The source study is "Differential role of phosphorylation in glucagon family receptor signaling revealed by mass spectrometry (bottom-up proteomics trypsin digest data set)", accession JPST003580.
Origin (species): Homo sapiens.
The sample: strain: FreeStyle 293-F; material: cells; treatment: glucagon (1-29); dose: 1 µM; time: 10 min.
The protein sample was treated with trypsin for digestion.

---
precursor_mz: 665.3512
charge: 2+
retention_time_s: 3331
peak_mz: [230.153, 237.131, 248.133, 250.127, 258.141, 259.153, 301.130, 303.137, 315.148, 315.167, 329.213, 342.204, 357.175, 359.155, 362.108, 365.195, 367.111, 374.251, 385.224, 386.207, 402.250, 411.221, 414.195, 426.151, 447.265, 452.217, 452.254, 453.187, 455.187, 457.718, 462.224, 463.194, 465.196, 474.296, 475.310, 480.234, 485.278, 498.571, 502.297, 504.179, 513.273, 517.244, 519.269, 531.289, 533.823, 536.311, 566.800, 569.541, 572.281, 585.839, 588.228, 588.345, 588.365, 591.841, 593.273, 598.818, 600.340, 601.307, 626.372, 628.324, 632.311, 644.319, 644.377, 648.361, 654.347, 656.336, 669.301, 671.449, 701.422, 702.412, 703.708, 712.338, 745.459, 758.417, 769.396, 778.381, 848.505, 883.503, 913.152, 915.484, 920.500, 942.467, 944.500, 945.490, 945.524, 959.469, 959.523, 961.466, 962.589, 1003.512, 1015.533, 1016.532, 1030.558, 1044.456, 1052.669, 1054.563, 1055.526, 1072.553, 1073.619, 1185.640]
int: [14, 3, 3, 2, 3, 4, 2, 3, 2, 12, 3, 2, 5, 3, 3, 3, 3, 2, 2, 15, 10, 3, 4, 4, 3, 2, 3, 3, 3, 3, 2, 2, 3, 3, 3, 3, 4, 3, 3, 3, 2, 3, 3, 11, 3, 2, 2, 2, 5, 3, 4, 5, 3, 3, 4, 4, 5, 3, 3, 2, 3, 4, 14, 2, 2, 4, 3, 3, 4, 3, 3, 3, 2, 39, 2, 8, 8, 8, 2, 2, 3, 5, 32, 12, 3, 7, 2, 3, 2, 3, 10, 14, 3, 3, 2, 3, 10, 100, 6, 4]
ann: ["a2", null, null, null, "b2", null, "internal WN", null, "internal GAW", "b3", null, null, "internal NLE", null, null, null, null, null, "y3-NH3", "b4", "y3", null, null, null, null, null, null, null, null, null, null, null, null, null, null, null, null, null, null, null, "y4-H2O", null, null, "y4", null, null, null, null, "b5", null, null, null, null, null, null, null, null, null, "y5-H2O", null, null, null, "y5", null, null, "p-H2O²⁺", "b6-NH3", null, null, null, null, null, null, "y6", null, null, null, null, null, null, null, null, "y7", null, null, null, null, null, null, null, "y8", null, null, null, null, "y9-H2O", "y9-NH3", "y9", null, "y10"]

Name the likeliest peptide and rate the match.
[+57.0215]-SLGAWNLENLR
Confidence: 85%